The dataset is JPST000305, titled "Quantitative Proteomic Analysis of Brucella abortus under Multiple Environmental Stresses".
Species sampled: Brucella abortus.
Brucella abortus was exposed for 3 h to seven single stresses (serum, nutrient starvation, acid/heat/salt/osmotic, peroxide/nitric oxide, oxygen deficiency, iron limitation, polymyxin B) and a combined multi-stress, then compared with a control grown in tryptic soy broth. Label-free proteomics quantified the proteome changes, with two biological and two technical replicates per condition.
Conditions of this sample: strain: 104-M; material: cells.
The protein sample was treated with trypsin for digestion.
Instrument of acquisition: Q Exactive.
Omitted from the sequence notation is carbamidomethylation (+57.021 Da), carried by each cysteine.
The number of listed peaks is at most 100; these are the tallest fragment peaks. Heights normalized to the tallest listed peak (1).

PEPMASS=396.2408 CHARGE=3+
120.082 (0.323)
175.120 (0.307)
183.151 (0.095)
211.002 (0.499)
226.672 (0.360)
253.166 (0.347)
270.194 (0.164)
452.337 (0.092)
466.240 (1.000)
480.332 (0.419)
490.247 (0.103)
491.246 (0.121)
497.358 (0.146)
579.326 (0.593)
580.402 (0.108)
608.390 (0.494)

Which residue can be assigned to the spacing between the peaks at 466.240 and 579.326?
Peak-to-peak difference 113.086; matches leucine or isoleucine (L/I), residue mass 113.084.

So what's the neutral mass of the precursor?
Mass (neutral) 1185.701 Da, computed as (m/z − 1.00728) × 3.

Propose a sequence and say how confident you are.
LRPLQIGSFR (99%)

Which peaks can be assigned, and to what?
120.082 immonium F, 175.120 y1, 253.166 b2-NH3, 270.194 b2, 452.337 a4, 466.240 y4, 480.332 b4, 579.326 y5, 608.390 b5

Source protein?
Hypothetical membrane protein (BruAb1_1326, Q57CH4), residues 184 to 193.

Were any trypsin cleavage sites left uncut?
None present.

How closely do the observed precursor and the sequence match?
From the calculated m/z, 396.2400, an error of +2.0 ppm follows.